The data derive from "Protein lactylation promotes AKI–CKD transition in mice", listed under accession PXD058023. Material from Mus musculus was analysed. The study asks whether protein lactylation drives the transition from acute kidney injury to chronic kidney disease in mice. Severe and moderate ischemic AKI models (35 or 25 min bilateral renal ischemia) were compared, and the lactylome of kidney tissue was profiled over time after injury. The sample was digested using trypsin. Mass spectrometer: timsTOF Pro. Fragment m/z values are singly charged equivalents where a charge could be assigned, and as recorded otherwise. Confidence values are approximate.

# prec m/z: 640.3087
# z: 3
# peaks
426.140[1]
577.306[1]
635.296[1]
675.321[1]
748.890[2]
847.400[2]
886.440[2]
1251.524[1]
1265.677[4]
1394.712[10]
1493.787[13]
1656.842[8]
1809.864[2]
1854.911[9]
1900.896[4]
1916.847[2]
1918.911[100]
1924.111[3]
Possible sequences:
  M[Oxidation]DYVEINIDHK[hydroxyisobutyryl]FHR [speculative]
Peak assignments: 1918.911 = precursor, 1493.787 = y11, 1394.712 = y10, 1656.842 = y12, 1265.677 = y9, 886.440 = y13²⁺, 426.140 = b3